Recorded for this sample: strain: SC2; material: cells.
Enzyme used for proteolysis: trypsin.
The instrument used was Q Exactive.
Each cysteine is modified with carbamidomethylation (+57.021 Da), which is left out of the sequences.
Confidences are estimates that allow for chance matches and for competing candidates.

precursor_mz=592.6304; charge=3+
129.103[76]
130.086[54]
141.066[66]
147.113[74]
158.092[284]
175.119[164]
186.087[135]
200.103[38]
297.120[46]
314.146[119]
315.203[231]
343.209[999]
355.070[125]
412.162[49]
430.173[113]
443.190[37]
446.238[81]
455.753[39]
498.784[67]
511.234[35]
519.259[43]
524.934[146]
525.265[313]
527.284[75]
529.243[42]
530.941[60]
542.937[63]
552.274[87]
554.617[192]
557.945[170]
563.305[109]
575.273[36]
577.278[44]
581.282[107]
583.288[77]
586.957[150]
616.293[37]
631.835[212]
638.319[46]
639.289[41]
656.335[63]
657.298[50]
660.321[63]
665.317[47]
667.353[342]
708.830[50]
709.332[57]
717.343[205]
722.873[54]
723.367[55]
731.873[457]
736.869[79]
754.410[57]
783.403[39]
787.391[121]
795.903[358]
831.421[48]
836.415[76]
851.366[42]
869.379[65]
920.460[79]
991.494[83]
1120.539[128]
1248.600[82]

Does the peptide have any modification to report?
No, none.

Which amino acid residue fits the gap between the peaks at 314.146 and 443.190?
Subtraction gives 129.044, which matches the residue mass of glutamate (E) (129.043).

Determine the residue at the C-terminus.
Arginine [R].

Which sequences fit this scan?
NAQEAHEAIRPTDPAR (prob. 99%)

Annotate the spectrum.
158.092 is a2, 175.119 is y1, 186.087 is b2, 200.103 is internal-AQ, 297.120 is b3-NH3, 314.146 is b3, 343.209 is y3, 443.190 is b4, 498.784 is y9++, 530.941 is y14+++, 554.617 is y15+++, 563.305 is y10++, 586.957 is prec-NH3+++, 631.835 is y11++, 656.335 is y6, 667.353 is y12++, 708.830 is b13-NH3++, 709.332 is b13-NH3++ M+1, 717.343 is b13++, 722.873 is y13-H2O++, 723.367 is y13-NH3++, 731.873 is y13++, 787.391 is y14-NH3++, 795.903 is y14++, 831.421 is y15++, 851.366 is b8